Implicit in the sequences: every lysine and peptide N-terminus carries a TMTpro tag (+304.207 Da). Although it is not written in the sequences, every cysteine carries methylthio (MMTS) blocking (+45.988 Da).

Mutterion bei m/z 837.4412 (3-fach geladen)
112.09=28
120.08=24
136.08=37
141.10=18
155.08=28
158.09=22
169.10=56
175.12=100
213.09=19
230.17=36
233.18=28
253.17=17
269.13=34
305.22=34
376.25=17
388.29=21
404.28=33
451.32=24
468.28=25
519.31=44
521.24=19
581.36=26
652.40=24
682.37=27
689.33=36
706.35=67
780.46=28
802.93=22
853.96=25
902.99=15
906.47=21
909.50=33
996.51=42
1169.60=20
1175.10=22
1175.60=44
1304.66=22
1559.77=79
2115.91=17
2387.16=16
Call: VDYIRPASPATETVPAFSER
Confidence in the match: probable, 90%
Formula: C106[13C]7H177N27[15N]2O35 | Calculated mass: 2509.3137 Da | Share of listed intensity explained: 60% | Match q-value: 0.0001 | Protein's organism: Homo sapiens | Observed mass: 2509.302 Da | Residues whose order the peaks leave open: I4-R5, P6-S8, P9-E12, T13-V14, P15-E19
Peaks accounted for:
- y_1+, 175.12
- y_15+, 1559.77
- y_6+, 706.35
- internal PA, 169.10
- b_2+, 519.31
- y_18++, 996.51
- Imm-Y, 136.08
- y_6-NH3+, 689.33
- tag ion, 305.22
- b_1+, 404.28
- Imm-R-NH3, 112.09
- b_3+, 682.37
- Imm-F, 120.08
- y_12+, 1304.66
- y_1-NH3+, 158.09
- b_12++, 802.93
- y_8+, 906.47
- y_4-NH3+, 521.24
- internal PA-CO, 141.10
- b_14++, 902.99

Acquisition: Species of origin: Homo sapiens. Sample details: strain: LNCaP; material: nuclear lysate. Enzyme used for proteolysis: trypsin. The instrument in this experiment was Orbitrap Exploris 480; ions were fragmented by HCD.